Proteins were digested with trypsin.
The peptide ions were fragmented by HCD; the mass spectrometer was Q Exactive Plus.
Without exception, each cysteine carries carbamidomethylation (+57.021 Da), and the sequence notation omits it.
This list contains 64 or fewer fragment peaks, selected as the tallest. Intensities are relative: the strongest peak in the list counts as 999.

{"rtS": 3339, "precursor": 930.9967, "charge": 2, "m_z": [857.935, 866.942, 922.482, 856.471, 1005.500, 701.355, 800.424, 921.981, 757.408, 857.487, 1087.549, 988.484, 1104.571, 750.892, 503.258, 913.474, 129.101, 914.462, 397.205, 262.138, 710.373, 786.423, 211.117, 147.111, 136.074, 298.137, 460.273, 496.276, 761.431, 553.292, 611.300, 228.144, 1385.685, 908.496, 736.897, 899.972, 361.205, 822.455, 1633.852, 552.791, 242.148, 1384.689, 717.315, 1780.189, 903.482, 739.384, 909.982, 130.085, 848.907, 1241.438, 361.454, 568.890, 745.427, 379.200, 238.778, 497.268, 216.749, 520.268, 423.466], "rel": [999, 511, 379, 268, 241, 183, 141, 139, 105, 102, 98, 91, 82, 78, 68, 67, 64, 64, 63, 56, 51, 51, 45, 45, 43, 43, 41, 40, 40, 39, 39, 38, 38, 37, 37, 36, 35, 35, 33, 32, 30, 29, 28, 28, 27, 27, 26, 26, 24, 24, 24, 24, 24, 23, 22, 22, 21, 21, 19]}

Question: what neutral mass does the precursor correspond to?
The neutral mass is 1859.979 Da, from (m/z − 1.00728) × 2.

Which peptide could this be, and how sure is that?
  ARYLTREDVPAEVVDK - 0.99

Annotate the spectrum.
857.935 -> b15++, 922.482 -> parent-NH3++, 856.471 -> y8, 1005.500 -> b8, 701.355 -> b12++, 800.424 -> b14++, 921.981 -> parent-H2O++, 757.408 -> y7, 1087.549 -> b9-NH3, 988.484 -> b8-NH3, 1104.571 -> b9, 750.892 -> b13++, 503.258 -> b8++, 129.101 -> y1-H2O, 397.205 -> internal-VPAE, 262.138 -> y2, 211.117 -> b2-NH3, 147.111 -> y1, 136.074 -> imm Y, 298.137 -> internal-PAE, 460.273 -> y4, 496.276 -> internal-PAEVV, 761.431 -> b6, 553.292 -> b9++ M+1, 611.300 -> internal-PAEVVD, 228.144 -> b2, 1385.685 -> b12-NH3 M+1, 361.205 -> y3, 1633.852 -> y14, 552.791 -> b9++, 1384.689 -> b12-NH3, 739.384 -> y7-H2O, 130.085 -> y1-NH3

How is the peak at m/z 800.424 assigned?
The ion b14++ gives the peak at m/z 800.424; it corresponds to the first 14 residues (ARYLTREDVPAEVV), charge 2+.

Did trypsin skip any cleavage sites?
Missed sites: 2, after R2 and R6.

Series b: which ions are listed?
b2, b6, b8, b9, b12, b13, b14 and b15.